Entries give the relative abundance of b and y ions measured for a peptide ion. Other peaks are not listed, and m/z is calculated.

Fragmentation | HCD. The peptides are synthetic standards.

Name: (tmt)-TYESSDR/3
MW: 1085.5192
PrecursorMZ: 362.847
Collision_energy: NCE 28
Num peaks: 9
175.119 94 y_1
189.093 3 y_3++
232.609 4 y_4++
290.146 17 y_2
377.178 49 y_3
464.210 93 y_4
494.281 100 b_2
593.253 88 y_5
623.324 4 b_3

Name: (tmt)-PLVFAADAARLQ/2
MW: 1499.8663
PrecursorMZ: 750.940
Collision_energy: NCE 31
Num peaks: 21
147.076 3 y_1
260.160 2 y_2
416.262 3 y_3
440.307 34 b_2
487.299 3 y_4
539.375 51 b_3
558.336 100 y_5
621.364 41 b_10++
673.363 7 y_6
677.906 11 b_11++
686.444 21 b_4
744.400 12 y_7
757.481 17 b_5
815.437 17 y_8
828.518 10 b_6
943.545 69 b_7
962.505 42 y_9
1014.582 7 b_8
1061.574 19 y_10
1085.619 5 b_9
1174.658 10 y_11

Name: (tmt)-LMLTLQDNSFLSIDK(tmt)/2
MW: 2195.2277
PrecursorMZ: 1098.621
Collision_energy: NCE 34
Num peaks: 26
343.254 44 b_1
376.276 100 y_1
474.295 50 b_2
491.303 30 y_2
587.379 43 b_3
604.387 12 y_3
688.427 45 b_4
691.419 37 y_4
801.511 27 b_5
804.503 16 y_5
929.569 18 b_6
951.571 9 y_6
1038.603 8 y_7
1044.596 27 b_7
1152.646 20 y_8
1158.639 5 b_8
1245.671 6 b_9
1267.673 12 y_9
1392.740 5 b_10
1395.732 10 y_10
1505.823 4 b_11
1508.816 5 y_11
1609.864 5 y_12
1722.948 1 y_13
1820.967 3 b_14
1853.988 2 y_14

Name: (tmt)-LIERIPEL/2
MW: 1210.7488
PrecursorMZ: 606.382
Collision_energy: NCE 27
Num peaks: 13
132.102 6 y_1
343.254 31 b_1
358.197 65 y_3
371.245 35 b_4++
427.787 43 b_5++
456.338 12 b_2
471.281 8 y_4
476.313 6 b_6++
540.834 100 b_7++
585.381 29 b_3
627.382 19 y_5
756.425 7 y_6
869.509 21 y_7

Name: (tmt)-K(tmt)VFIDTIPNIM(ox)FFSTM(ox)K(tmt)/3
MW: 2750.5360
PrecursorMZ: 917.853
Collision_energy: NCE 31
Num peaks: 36
294.218 1 b_1++
343.752 2 b_2++
376.276 12 y_1
417.286 6 b_3++
429.733 1 y_5++
473.828 7 b_4++
503.267 1 y_6++
523.311 10 y_2
531.342 53 b_5++
576.785 2 y_7++
581.865 97 b_6++
587.428 5 b_1
633.327 3 y_8++
638.407 100 b_7++
686.497 5 b_2
686.934 6 b_8++
711.391 33 y_4
738.875 48 y_10++
743.955 25 b_9++
800.497 17 b_10++
833.565 4 b_3
858.459 26 y_5
874.015 11 b_11++
946.649 5 b_4
947.549 5 b_12++
1005.528 24 y_6
1021.083 2 b_13++
1061.676 16 b_5
1152.563 14 y_7
1162.724 30 b_6
1265.647 4 y_8
1275.808 64 b_7
1379.690 2 y_9
1476.743 17 y_10
1486.903 4 b_9
1599.987 2 b_10

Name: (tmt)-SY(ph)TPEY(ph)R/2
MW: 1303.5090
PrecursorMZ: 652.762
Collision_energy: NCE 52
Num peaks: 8
175.119 100 y_1
317.202 70 b_1
418.149 75 y_2
560.232 31 b_2
644.244 25 y_4
661.280 29 b_3
745.292 6 y_5
887.375 2 b_5

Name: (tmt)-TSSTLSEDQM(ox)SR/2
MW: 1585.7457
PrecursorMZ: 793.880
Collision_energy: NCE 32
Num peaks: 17
175.119 23 y_1
262.151 9 y_2
331.218 32 b_1
418.250 14 b_2
505.282 10 b_3
537.245 62 y_4
606.330 17 b_4
652.272 14 y_5
806.446 12 b_6
868.346 10 y_7
935.488 31 b_7
981.431 7 y_8
1050.515 100 b_8
1082.478 11 y_9
1169.510 10 y_10
1178.574 18 b_9
1256.542 14 y_11

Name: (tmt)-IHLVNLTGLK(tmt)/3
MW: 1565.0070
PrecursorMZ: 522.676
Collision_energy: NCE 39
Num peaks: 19
240.660 21 b_2++
297.202 37 b_3++
343.254 15 b_1
346.736 20 b_4++
376.276 41 y_1
403.758 70 b_5++
437.782 5 y_6++
460.300 8 b_6++
480.313 100 b_2
489.360 15 y_2
539.335 1 b_8++
546.381 67 y_3
593.397 42 b_3
647.429 59 y_4
692.466 16 b_4
760.513 9 y_5
806.509 16 b_5
874.556 12 y_6
919.593 1 b_6

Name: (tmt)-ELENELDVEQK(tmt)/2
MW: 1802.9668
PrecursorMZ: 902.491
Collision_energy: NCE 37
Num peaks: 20
359.213 98 b_1
376.276 50 y_1
472.297 40 b_2
504.334 53 y_2
601.339 49 b_3
633.377 40 y_3
715.382 33 b_4
732.445 58 y_4
844.425 59 b_5
847.472 27 y_5
957.509 20 b_6
960.556 20 y_6
1072.536 100 b_7
1089.599 11 y_7
1171.604 22 b_8
1203.642 13 y_8
1300.647 18 b_9
1332.684 10 y_9
1428.706 7 b_10
1445.769 10 y_10

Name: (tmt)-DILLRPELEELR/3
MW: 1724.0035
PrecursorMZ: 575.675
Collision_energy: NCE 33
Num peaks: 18
175.119 29 y_1
288.203 100 y_2
345.197 14 b_1
417.246 6 y_3
420.779 35 b_5++
443.237 10 y_7++
458.281 8 b_2
533.827 12 b_7++
546.288 2 y_4
571.365 18 b_3
590.369 6 b_8++
654.890 16 b_9++
659.372 6 y_5
684.449 4 b_4
690.914 12 y_11++
719.411 63 b_10++
775.953 8 b_11++
885.468 16 y_7